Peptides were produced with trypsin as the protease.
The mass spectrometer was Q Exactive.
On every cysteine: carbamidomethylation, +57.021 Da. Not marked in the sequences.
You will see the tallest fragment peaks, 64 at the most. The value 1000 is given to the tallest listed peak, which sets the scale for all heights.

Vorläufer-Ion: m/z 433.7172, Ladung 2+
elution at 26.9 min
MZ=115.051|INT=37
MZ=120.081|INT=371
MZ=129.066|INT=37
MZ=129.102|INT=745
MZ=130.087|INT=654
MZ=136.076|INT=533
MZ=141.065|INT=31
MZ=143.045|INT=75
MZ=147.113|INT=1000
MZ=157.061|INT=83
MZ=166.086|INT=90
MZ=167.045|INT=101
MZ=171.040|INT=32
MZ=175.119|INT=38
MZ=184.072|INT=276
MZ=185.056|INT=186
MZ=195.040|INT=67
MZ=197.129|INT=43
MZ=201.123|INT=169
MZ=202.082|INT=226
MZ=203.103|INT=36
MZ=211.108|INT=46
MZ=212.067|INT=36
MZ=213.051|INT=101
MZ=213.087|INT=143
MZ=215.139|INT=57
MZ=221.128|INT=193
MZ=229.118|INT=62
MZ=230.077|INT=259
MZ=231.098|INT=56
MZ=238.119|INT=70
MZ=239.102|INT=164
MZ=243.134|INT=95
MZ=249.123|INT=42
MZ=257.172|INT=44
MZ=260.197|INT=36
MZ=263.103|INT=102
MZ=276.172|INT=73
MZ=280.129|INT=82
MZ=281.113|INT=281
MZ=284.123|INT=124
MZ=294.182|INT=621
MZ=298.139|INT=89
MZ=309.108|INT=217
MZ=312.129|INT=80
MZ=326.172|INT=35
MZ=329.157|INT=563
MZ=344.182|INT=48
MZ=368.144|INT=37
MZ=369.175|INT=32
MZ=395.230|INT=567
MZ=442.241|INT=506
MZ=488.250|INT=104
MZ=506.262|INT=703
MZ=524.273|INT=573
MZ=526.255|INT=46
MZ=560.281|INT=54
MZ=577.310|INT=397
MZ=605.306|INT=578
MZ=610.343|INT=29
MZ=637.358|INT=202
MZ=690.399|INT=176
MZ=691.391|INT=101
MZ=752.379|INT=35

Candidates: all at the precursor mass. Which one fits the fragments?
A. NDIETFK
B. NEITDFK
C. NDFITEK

A, NDIETFK.

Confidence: 0.99
Fragment annotation: imm F = 120.081, y1-H2O = 129.102, y1-NH3 = 130.087, y1 = 147.113, int. DI-CO = 201.123, a2 = 202.082, int. ET-CO = 203.103, b2-H2O = 212.067, b2-NH3 = 213.051, int. ET-H2O = 213.087, int. IE-CO = 215.139, int. TF-CO = 221.128, int. DI = 229.118, b2 = 230.077, int. ET = 231.098, int. IE = 243.134, int. TF = 249.123, y2-H2O = 276.172, y2 = 294.182, int. IET-H2O = 326.172, int. IET = 344.182, y3 = 395.230, y4-H2O = 506.262, y4 = 524.273, y5 = 637.358, y6 = 752.379